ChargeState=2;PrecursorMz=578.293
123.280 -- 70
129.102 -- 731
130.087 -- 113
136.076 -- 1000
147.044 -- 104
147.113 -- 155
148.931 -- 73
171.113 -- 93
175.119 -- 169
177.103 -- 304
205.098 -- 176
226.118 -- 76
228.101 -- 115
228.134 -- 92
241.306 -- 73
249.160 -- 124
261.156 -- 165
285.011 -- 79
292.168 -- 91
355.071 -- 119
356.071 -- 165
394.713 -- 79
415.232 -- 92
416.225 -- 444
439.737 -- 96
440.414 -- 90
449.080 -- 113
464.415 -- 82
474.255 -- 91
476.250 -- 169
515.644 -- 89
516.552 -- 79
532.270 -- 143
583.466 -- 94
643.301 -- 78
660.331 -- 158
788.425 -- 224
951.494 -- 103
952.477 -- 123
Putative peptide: GFYKQD[Carbamidomethyl]VNK
Confidence: likely
Observed mass: 1154.571 Da
Assignments:
147.11 y1
261.16 y2
532.27 y4
660.33 y5
788.43 y6
394.71 y6(2+)
951.49 y7
476.25 y7(2+)
205.10 b2
129.10 y1-H2O
130.09 y1-NH3
643.30 y5-NH3
177.10 a2
292.17 YK internal
136.08 Y immonium

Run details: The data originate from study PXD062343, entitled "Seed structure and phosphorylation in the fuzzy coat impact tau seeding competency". The sample is from Homo sapiens. Sample conditions: treatment: GSK3 beta + SAPK4 (MAPK13) + CK1 delta kinases. Protease: trypsin. MS/MS on Orbitrap Exploris 480, fragmentation by HCD.